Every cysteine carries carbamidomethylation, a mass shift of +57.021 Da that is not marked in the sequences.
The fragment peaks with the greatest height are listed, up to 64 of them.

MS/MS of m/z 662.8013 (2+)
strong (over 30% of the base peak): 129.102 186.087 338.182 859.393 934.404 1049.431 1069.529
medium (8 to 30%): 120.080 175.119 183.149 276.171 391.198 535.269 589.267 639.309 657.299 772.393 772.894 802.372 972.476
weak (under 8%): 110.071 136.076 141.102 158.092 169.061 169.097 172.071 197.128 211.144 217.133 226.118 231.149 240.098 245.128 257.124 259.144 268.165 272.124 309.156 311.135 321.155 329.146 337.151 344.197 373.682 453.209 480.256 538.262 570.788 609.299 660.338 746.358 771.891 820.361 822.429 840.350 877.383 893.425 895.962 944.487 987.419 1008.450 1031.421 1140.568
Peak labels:
  120.08 imm F
  136.08 imm Y
  158.09 y1-NH3
  175.12 y1
  259.14 b2-NH3
  276.17 b2
  321.16 y2-NH3
  338.18 y2
  391.20 b3
  453.21 y3
  589.27 y10++
  657.30 y5
  820.36 y6
  877.38 y7
  934.40 y8
  987.42 b9
  1031.42 y9-H2O
  1049.43 y9
Rank 1: FKDGGYGFDYR (secure, 99%)
Elemental formula: C62H81N15O18 | Theoretical neutral mass: 1323.5884 Da | Share of listed intensity explained: 40% | Precursor neutral mass: 1323.588 Da
Likely co-fragmented peptide: ANAPIGYTAYER, 2+, precursor 663.33. Ions: b2 186.09, b3 257.12, y4 538.26, y5 639.31, y6 802.37, y7 859.39, y8 972.48, y9 1069.53, y10 1140.57

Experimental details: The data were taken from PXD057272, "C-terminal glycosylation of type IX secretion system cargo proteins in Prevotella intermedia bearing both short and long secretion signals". In terms of species, the sample is from Prevotella intermedia ATCC 25611 = DSM 20706. Proteins were cut into peptides with trypsin. Instrument for these spectra: Orbitrap Fusion Lumos.